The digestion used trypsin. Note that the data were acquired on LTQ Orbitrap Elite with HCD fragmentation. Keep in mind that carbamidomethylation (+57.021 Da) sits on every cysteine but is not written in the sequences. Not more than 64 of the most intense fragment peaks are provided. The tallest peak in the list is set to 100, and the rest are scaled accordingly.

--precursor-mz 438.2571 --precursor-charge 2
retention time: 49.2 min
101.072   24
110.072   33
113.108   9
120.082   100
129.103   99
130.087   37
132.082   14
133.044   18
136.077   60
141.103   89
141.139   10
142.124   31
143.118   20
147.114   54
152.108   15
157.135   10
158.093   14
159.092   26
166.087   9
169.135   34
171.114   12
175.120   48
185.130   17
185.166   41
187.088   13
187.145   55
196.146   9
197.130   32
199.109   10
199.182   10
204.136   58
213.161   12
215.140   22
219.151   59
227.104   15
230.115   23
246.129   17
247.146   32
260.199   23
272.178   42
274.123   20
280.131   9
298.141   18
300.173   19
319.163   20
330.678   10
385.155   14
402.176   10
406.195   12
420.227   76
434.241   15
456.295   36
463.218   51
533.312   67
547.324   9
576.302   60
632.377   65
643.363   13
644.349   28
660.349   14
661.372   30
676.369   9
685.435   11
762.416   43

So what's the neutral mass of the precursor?
The expression (m/z − 1.00728) × 2 evaluates to 874.500 Da.

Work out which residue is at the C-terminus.
Residue: lysine (K).

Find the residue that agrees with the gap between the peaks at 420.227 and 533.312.
Spacing 113.085 -> leucine or isoleucine (L/I), residue mass 113.084.

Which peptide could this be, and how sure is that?
#1 LTQICLK (prob. 0.99)

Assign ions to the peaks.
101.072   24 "immonium Q"
110.072   33 "n/a"
113.108   9 "n/a"
120.082   100 "n/a"
129.103   99 "y1-H2O"
130.087   37 "y1-NH3"
132.082   14 "n/a"
133.044   18 "immonium C(cam)"
136.077   60 "n/a"
141.103   89 "n/a"
141.139   10 "n/a"
142.124   31 "n/a"
143.118   20 "n/a"
147.114   54 "y1"
152.108   15 "n/a"
157.135   10 "n/a"
158.093   14 "n/a"
159.092   26 "n/a"
166.087   9 "n/a"
169.135   34 "n/a"
171.114   12 "n/a"
175.120   48 "n/a"
185.130   17 "n/a"
185.166   41 "n/a"
187.088   13 "n/a"
187.145   55 "a2"
196.146   9 "n/a"
197.130   32 "b2-H2O"
199.109   10 "n/a"
199.182   10 "n/a"
204.136   58 "n/a"
213.161   12 "n/a"
215.140   22 "b2"
219.151   59 "n/a"
227.104   15 "n/a"
230.115   23 "n/a"
246.129   17 "n/a"
247.146   32 "n/a"
260.199   23 "y2"
272.178   42 "n/a"
274.123   20 "n/a"
280.131   9 "n/a"
298.141   18 "n/a"
300.173   19 "n/a"
319.163   20 "n/a"
330.678   10 "n/a"
385.155   14 "n/a"
402.176   10 "n/a"
406.195   12 "n/a"
420.227   76 "y3"
434.241   15 "n/a"
456.295   36 "n/a"
463.218   51 "n/a"
533.312   67 "y4"
547.324   9 "n/a"
576.302   60 "n/a"
632.377   65 "n/a"
643.363   13 "n/a"
644.349   28 "y5-NH3"
660.349   14 "n/a"
661.372   30 "y5"
676.369   9 "n/a"
685.435   11 "n/a"
762.416   43 "y6"

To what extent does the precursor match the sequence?
The error is +5.7 ppm, given a calculated m/z of 438.2546.

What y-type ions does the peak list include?
y1, y2, y3, y4, y5 and y6.

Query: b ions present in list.
b2.